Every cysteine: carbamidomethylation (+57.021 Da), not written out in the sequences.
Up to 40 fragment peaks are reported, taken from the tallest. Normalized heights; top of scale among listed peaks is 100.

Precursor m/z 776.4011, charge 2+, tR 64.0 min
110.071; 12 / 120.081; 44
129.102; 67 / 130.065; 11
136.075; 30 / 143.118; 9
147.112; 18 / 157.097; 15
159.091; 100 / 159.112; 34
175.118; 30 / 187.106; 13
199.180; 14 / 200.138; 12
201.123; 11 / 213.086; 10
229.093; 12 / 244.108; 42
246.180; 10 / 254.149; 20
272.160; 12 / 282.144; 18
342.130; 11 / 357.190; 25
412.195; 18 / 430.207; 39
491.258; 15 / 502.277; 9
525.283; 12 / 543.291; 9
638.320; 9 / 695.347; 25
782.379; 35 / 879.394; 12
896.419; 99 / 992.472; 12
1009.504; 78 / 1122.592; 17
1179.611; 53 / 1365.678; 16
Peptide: SVWGLINSGFSTQR [99%]
Formula: C69H106N20O21
Calculated monoisotopic mass: 1550.7841 Da
Matched intensity: 71%
Backbone bonds with an ion: 10 of 13
From protein: Methyltransferase type 11 domain-containing protein (PTTT1_LOCUS12917, A0A8J9X0S4)
Position in protein: 264-277
Precursor neutral mass: 1550.788 Da
Ions assigned: 175.12: y1, 491.26: y4, 638.32: y5, 695.35: y6, 782.38: y7, 896.42: y8, 1009.50: y9, 1122.59: y10, 1179.61: y11, 1365.68: y12, 187.11: b2, 430.21: b4, 543.29: b5, 879.39: y8-NH3, 992.47: y9-NH3, 412.20: b4-H2O, 525.28: b5-H2O, 159.11: a2, 244.11: internal WG, 357.19: internal WGL, 120.08: immonium F, 159.09: immonium W

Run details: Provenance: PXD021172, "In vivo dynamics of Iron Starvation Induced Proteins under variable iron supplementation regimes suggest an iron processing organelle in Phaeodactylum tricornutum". Species of origin: Phaeodactylum tricornutum. Conditions of this sample: material: cells. The digestion used trypsin. Instrument for these spectra: Q Exactive Plus.